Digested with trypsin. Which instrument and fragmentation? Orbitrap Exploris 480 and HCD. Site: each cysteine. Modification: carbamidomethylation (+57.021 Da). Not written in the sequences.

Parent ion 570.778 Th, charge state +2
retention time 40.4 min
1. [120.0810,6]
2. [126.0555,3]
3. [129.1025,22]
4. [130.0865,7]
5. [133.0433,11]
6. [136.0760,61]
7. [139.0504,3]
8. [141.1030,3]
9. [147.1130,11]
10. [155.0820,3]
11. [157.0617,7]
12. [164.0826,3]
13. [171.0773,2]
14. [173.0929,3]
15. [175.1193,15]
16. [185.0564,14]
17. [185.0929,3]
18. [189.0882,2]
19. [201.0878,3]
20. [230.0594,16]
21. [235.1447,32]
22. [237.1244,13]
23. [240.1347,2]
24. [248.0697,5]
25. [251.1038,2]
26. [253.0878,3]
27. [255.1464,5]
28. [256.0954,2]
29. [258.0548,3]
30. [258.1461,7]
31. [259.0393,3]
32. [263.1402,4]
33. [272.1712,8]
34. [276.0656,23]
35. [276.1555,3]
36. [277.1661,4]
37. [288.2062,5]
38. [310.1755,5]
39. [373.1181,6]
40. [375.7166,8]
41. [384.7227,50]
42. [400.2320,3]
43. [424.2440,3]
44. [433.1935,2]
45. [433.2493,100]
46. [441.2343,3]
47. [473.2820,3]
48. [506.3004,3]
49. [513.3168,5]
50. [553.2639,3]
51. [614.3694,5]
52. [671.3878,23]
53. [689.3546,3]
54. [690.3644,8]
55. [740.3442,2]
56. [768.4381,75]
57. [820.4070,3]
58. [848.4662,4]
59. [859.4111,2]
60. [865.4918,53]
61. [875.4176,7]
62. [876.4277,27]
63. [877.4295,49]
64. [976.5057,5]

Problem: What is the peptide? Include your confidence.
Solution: CDPPGTLQPR
Reliability: very high
Competing matches: none

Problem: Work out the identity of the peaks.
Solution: 133.04 = a1, 155.08 = PG internal, 175.12 = y1, 248.07 = a2, 255.15 = y2-NH3, 258.05 = b2-H2O, 272.17 = y2, 276.07 = b2, 373.12 = b3, 375.72 = y7-H2O(2+), 384.72 = y7(2+), 400.23 = y3, 424.24 = y8-H2O(2+), 433.25 = y8(2+), 513.32 = y4, 614.37 = y5, 671.39 = y6, 768.44 = y7, 848.47 = y8-NH3, 865.49 = y8

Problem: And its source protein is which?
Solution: Hemolin (A0A8R2G963), residues 2023 to 2032; number of other genes with the same peptide: 3.

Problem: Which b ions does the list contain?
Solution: b2 and b3.